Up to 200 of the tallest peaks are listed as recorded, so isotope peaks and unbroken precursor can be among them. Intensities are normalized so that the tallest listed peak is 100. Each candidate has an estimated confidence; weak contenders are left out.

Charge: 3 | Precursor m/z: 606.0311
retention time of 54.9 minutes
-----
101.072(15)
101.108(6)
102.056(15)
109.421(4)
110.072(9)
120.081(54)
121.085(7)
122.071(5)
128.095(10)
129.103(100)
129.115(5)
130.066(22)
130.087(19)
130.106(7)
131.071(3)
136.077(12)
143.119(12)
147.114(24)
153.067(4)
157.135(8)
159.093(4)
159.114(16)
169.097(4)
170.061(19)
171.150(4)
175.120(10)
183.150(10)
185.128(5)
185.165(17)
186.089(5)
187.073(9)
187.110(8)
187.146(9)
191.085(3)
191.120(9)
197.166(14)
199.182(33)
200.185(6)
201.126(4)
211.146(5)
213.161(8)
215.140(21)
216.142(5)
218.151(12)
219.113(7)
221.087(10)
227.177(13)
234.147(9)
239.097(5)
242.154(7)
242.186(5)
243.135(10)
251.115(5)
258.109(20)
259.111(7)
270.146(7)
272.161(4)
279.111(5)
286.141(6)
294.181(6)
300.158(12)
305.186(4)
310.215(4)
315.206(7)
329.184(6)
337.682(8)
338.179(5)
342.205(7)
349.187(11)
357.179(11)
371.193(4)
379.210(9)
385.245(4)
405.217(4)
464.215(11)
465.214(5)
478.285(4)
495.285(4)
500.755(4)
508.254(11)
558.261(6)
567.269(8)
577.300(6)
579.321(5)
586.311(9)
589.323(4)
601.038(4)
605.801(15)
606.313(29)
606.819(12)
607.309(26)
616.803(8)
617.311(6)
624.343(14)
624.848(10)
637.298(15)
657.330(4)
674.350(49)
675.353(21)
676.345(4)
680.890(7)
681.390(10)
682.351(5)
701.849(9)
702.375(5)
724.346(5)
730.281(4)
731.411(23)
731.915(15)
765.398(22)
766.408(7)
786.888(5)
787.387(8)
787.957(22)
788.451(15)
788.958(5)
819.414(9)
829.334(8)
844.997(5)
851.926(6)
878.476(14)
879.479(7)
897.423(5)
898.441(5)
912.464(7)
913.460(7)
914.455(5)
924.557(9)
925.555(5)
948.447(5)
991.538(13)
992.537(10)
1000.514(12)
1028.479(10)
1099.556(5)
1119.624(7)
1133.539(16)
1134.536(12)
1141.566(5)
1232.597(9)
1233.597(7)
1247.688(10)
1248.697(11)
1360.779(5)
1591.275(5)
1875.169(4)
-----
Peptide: KIITIGAQLLKEEGFR (99%)
Mods: none
Molecular formula: C83H142N22O23
Mass error: +5.3 ppm
Cleavages seen: 11 of 15
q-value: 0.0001
Order not fixed by the main ion series: K1-I2, G6-A7, Q8-L9, G14-F15
Marked peaks: 175.120: y1, 379.210: y3, 508.254: y4, 637.298: y5, 765.398: y6, 878.476: y7, 1119.624: y9, 1247.688: y11, 624.343: y11(2+), 1360.779: y12, 680.890: y12(2+), 731.411: y13(2+), 787.957: y14(2+), 242.186: b2, 101.108: a1, 242.154: internal IGA, 272.161: internal TIG, 385.245: internal ITIG, 101.072: immonium Q, 102.056: immonium E, 120.081: immonium F, 129.115: immonium R, 121.085: immonium F isotope, 624.848: y11(2+) isotope, 681.390: y12(2+) isotope, 731.915: y13(2+) isotope, 766.408: y6 isotope, 879.479: y7 isotope, 1248.697: y11 isotope

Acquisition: Organism(s): Saccharomyces cerevisiae. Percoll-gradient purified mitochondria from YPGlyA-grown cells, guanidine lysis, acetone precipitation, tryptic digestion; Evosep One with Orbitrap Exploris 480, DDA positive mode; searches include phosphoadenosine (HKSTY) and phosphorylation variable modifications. Proteolysis was carried out with trypsin. Method used for fragmentation: HCD.